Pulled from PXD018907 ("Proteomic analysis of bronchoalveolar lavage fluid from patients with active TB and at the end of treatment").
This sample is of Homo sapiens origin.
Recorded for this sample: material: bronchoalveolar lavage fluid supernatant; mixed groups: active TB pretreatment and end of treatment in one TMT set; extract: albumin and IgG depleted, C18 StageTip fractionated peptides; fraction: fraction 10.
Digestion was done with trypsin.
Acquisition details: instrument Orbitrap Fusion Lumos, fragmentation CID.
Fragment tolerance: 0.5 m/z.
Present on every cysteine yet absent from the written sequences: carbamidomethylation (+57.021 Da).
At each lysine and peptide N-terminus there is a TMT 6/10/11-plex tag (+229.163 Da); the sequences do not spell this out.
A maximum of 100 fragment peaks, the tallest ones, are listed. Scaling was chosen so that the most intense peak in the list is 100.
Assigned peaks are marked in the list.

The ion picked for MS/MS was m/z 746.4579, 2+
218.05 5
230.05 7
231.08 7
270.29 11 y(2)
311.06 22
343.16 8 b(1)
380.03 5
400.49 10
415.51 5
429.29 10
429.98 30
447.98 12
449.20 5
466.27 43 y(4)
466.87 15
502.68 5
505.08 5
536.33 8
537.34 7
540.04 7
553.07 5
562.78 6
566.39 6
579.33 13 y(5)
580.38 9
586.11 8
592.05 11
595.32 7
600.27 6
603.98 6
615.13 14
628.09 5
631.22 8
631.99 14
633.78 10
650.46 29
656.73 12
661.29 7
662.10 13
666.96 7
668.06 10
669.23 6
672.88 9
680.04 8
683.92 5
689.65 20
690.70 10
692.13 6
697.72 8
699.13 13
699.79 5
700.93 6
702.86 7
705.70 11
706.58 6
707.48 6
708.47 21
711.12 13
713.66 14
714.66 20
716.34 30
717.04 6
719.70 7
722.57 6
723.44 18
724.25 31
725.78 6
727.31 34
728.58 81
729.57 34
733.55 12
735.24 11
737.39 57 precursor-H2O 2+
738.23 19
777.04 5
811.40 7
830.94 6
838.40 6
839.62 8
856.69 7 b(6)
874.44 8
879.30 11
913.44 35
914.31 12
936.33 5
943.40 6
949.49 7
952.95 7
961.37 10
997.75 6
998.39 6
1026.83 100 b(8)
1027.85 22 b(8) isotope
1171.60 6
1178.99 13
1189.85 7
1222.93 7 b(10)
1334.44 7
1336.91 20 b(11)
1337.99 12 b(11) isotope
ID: LLLSSLGIPVNH [very strong]
Modified residues: only the fixed ones
Calculated mass: 1490.9024 Da
Matched intensity: 23%
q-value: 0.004
Residues the ladder does not order: L2-L6, P9-V10